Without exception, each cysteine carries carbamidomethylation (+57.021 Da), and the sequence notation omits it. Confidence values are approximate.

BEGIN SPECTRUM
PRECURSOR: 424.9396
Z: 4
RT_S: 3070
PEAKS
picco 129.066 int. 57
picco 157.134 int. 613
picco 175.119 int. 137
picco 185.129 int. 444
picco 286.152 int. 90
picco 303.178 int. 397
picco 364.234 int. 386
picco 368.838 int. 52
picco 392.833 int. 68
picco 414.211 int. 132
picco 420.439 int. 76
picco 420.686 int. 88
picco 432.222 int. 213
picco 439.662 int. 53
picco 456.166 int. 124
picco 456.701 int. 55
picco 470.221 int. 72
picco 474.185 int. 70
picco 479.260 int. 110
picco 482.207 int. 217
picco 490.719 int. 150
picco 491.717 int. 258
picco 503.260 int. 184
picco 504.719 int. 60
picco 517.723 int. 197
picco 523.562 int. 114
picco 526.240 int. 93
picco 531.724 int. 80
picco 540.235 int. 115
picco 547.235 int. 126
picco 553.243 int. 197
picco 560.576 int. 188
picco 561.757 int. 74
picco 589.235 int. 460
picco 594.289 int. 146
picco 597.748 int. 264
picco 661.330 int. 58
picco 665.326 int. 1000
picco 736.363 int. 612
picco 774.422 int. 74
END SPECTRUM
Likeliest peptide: QCANLQAAIADAEQR + a calcium ion in place of two protons (+37.947 Da) (site open) (0.90)
Fragment annotation:
m/z 175.119: y1 +R
m/z 303.178: y2 +Q
m/z 432.222: y3 +E
m/z 503.260: y4 +A
m/z 420.686: y7 2+ +IAD[Cation:Ca]
m/z 491.717: y9 2+ +AA
m/z 474.185: b4
m/z 286.152: y2-NH3
m/z 414.211: y3-H2O
m/z 547.235: y10-NH3 2+
m/z 456.166: b4-H2O
m/z 420.439: parent-H2O 4+

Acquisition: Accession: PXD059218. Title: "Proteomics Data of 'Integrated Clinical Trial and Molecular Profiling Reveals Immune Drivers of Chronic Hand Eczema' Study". Biological source: Homo sapiens. Sample conditions: material: skin. Protease for the digest: trypsin. Instrument and fragmentation method: Orbitrap Exploris 480, HCD.